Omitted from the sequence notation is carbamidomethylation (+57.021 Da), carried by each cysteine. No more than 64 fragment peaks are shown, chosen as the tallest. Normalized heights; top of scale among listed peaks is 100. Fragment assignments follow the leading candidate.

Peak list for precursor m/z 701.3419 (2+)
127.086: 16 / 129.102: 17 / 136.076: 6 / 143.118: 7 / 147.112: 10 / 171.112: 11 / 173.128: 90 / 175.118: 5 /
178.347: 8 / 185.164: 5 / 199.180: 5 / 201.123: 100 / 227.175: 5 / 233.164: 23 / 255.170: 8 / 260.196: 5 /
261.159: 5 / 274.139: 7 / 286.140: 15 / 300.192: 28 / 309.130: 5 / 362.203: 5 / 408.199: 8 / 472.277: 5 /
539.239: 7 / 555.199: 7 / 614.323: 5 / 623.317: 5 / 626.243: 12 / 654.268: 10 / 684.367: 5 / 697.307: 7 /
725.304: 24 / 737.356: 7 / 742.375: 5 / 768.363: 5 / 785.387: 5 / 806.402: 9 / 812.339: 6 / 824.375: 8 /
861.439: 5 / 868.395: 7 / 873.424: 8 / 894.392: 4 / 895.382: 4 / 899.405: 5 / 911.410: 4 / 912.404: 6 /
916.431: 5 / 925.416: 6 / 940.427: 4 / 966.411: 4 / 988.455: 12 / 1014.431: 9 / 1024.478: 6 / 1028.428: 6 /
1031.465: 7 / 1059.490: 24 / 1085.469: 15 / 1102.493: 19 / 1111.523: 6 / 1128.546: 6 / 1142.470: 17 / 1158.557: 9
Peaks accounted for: 143.118 (int(VA-CO)), 171.112 (int(VA)), 173.128 (a2+), 201.123 (b2+), 274.139 (y2-NH3+), 286.140 (int(VAD)), 300.192 (b3+), 309.130 (int(GNH)), 408.199 (int(GNHV)), 614.323 (y5+), 768.363 (y7-NH3+), 785.387 (y7+), 899.405 (y8-NH3+), 916.431 (y8+), 925.416 (b9+), 1014.431 (y9-NH3+), 1024.478 (b10+), 1031.465 (y9+), 1085.469 (y10-NH3+), 1102.493 (y10+), 1111.523 (b11+)
Top candidate: SLVADMGNHVSK(carb)T
Match probability: 90%
Other candidates: none close
PTMs: carbamylation on K12
Molecular formula: C57H96N18O21S
Precursor mass error: -1.8 ppm
Bonds covered: 9 of 12
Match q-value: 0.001
Measured neutral mass: 1400.669 Da

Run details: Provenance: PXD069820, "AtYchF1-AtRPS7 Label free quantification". Sample species: Arabidopsis thaliana. Sample conditions: material: whole seedlings; time: 11 days old. The protease used was trypsin. Measured on Orbitrap Fusion Lumos (HCD).